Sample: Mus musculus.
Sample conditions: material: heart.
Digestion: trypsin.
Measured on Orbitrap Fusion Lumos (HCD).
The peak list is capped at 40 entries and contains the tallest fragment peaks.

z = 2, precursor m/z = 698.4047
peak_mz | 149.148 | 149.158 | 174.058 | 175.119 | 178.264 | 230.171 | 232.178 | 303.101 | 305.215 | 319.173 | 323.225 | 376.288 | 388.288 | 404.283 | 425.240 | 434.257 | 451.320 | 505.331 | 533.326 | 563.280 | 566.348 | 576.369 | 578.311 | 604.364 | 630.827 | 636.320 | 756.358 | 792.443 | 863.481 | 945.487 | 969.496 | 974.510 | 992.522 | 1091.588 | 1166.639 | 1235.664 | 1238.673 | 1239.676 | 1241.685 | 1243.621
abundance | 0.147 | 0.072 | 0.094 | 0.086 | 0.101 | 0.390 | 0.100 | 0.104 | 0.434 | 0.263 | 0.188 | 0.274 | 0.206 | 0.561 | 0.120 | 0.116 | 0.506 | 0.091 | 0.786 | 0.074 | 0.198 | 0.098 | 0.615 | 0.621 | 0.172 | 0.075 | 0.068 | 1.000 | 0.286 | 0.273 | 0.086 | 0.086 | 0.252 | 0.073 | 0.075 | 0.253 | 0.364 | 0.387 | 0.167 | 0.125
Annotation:
451.320 → y1
566.348 → y2
792.443 → y4
863.481 → y5
992.522 → y6
404.283 → b1
533.326 → b2
604.364 → b3
945.487 → b6
974.510 → y6-H2O
376.288 → a1
505.331 → a2
576.369 → a3
305.215 → cleaved tag
Proposed sequence: [+304.2071]-VEAPEDK[+304.2071], 0.99
Mods: a TMTpro tag on the N-terminus and a TMTpro tag on K7 | Formula: C49[13C]14H104N10[15N]4O20 | Calculated mass: 1394.7902 Da | Protein: Heat shock 70 kDa protein 4L (Hspa4l, P48722) | Protein positions: 793-799 | Taxon: Mus musculus | Measured neutral mass: 1394.795 Da | Stretches of unproven order: P4-E5